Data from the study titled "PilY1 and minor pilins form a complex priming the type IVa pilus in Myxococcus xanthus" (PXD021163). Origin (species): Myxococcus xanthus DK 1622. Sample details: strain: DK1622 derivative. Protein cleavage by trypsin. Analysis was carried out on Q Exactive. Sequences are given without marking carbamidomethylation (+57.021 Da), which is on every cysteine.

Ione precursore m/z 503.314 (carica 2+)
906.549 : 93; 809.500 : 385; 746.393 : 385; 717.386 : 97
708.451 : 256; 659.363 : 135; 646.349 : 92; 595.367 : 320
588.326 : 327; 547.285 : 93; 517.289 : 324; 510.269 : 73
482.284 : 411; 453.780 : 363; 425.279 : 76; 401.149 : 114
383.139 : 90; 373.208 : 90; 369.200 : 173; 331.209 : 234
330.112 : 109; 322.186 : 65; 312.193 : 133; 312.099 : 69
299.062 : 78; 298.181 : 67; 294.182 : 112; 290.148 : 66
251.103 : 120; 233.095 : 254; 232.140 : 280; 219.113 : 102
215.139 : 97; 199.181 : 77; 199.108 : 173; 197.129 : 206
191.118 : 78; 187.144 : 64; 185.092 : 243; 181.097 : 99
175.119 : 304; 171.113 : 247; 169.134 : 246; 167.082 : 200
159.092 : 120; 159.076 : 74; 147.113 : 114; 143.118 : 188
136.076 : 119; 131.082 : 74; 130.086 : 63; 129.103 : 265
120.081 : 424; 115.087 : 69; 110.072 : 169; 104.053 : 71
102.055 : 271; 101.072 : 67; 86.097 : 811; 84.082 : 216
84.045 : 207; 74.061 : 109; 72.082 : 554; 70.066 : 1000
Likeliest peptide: VPTLIIHGR (very strong)
Theoretical neutral mass: 1004.6131 Da
Explained intensity: 53%
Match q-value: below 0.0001
Taxon: Myxococcus xanthus
Order not shown by the fragments: none
Peak identities: y1 = 175.119, y2 = 232.140, y3 = 369.200, y4 = 482.284, y5 = 595.367, y6 = 708.451, y7 = 809.500, y8 = 906.549, y8^2 = 453.780, b2 = 197.129, a2 = 169.134, int. PT-28 = 171.113, int. PT-18 = 181.097, int. TL-28 = 187.144, int. PT = 199.108, int. TL = 215.139, int. PTL-18 = 294.182, int. PTL = 312.193, int. PTLI = 425.279, imm(P) = 70.066, imm(V) = 72.082, imm(T) = 74.061, imm(L/I) = 86.097, imm(H) = 110.072
Probably co-isolated: EMSAAWVGR (2+, m/z 503.74): y3 = 331.209, y4 = 517.289, y5 = 588.326, y6 = 659.363, y7 = 746.393